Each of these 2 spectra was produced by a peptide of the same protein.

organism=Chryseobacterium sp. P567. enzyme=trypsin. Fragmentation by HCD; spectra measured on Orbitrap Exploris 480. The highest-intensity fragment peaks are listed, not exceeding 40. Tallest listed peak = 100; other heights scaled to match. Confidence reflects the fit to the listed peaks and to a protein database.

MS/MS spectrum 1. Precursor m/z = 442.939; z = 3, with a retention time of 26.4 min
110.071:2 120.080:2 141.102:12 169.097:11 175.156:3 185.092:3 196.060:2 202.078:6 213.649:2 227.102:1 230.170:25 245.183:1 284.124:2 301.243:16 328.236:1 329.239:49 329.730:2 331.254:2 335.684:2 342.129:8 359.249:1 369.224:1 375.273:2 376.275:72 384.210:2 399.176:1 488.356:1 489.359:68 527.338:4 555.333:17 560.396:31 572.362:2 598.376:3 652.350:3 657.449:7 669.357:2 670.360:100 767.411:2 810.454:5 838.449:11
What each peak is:
y1: 376.275
y2: 489.359
y2(2+): 245.183
y3: 560.396
y4: 657.449
b1: 329.239
b3: 555.333
b4: 670.360
b5: 767.411
b6: 838.449
y1-NH3: 359.249
b4-H2O: 652.350
a1: 301.243
a3: 527.338
a6: 810.454
internal PA-CO: 141.102
internal PA: 169.097
internal PE: 227.102
internal DPA: 284.124
internal PED: 342.129
tag ion: 230.170
Proposed sequence: [+229.1629]-VPEDPAIK[+229.1629] (0.99)

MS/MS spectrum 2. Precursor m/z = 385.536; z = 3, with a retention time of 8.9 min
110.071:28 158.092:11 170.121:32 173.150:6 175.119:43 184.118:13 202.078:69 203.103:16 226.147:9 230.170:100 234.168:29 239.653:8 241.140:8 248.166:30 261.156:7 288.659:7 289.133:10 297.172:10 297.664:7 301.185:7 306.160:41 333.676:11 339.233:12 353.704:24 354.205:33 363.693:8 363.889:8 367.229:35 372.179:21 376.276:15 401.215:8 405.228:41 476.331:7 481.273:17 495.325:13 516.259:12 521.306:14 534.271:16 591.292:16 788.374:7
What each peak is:
y1: 175.119
y2: 306.160
y3: 405.228
y4: 534.271
y5: 591.292
y7: 788.374
b1: 367.229
b1(2+): 184.118
b2: 481.273
b2(2+): 241.140
y1-NH3: 158.092
y2-NH3: 289.133
y4-H2O: 516.259
a1: 339.233
imm. H: 110.071
tag ion: 230.170
Proposed sequence: [+229.1629]-HNT[-18.0106]GEVMR (0.90)

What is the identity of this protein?
3-hydroxyacyl-CoA dehydrogenase (EU348_03945, A0A411DJ02, Chryseobacterium indologenes).

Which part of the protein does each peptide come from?
VPEDPAIK (91-98), HNTGEVMR (149-156).

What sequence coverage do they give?
Of 298 residues, they cover 16 (5%).